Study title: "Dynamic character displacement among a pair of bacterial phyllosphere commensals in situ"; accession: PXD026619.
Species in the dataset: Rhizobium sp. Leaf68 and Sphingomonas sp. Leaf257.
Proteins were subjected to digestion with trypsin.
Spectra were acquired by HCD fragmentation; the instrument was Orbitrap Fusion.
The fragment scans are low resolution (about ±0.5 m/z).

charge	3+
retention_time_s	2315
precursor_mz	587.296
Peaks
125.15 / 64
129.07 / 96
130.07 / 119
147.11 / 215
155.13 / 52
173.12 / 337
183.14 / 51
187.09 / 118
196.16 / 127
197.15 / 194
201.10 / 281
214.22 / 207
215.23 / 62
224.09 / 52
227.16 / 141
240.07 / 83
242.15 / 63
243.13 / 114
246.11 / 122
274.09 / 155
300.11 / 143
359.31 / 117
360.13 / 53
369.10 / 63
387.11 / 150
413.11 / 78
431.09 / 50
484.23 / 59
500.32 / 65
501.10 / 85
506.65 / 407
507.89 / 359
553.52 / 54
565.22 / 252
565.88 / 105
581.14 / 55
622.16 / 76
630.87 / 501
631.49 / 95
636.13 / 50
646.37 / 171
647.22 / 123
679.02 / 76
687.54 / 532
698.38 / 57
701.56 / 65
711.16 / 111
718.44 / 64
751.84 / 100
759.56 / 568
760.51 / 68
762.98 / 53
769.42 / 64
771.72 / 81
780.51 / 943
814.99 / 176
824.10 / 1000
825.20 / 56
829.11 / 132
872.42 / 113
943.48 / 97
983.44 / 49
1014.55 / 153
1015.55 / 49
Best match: LSGELMDAANNRGNAVK
Match confidence: very strong, 99%
PTMs: none
Elemental formula: C71H122N24O26S
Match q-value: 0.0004
Source protein: 30S ribosomal protein S7 (rpsG, A0ABU5LVV9)
Position in protein: 120-136
Neutral mass: 1758.866 Da
Residues the ladder does not order: N10-G13, N14-A15
Peak identities: 129.07 is y1-H2O, 130.07 is y1-NH3, 147.11 is y1, 173.12 is a2, 183.14 is b2-H2O, 201.10 is b2, 240.07 is b3-H2O, 246.11 is y2, 300.11 is y3-NH3, 369.10 is b4-H2O, 387.11 is b4, 431.09 is y4, 500.32 is b5, 565.22 is y11++, 630.87 is y12++, 687.54 is y13++, 751.84 is y14++, 780.51 is y15++, 814.99 is y16-H2O++, 824.10 is y16++, 872.42 is y8, 943.48 is y9, 1014.55 is y10, 1015.55 is y10 iso1